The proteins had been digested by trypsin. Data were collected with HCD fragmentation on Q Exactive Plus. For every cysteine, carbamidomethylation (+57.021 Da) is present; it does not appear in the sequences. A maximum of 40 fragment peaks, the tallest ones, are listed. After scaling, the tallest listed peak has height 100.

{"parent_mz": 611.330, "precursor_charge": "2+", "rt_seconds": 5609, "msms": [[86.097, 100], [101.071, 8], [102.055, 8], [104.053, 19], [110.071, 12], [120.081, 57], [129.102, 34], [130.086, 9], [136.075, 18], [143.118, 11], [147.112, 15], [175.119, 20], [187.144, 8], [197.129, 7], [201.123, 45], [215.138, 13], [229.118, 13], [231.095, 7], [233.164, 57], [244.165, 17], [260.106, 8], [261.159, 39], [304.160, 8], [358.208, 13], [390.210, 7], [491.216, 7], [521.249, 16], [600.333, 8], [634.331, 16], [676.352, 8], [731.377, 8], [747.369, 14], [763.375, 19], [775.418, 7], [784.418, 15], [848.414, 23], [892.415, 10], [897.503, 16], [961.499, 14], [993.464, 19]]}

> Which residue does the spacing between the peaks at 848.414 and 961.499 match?
The interval measures 113.085 and matches leucine or isoleucine (L/I), residue mass 113.084.

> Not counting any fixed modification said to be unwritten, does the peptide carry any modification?
Yes (oxidation on M5).

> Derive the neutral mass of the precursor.
Neutral mass: 1220.645 Da; formula: (m/z − 1.00728) × 2.

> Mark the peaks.
y1 147.112
y2 244.165
y3 358.208
y5 600.333
y6 747.369
y7 848.414
y8 961.499
b2 261.159
y1-H2O 129.102
y1-NH3 130.086
y7-CH4SO 784.418
y8-CH4SO 897.503
a2 233.164
int LT-CO 187.144
int LT-H2O 197.129
int LT 215.138
int LTM[Oxidation]E 491.216
Imm-L/I 86.097
Imm-E 102.055
Imm-M 104.053
Imm-F 120.081

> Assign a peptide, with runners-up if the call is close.
* LFLTM[Oxidation]EINPK [99%]

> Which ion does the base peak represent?
m/z 86.097 corresponds to Imm-L/I, i.e. the immonium ion of leucine or isoleucine.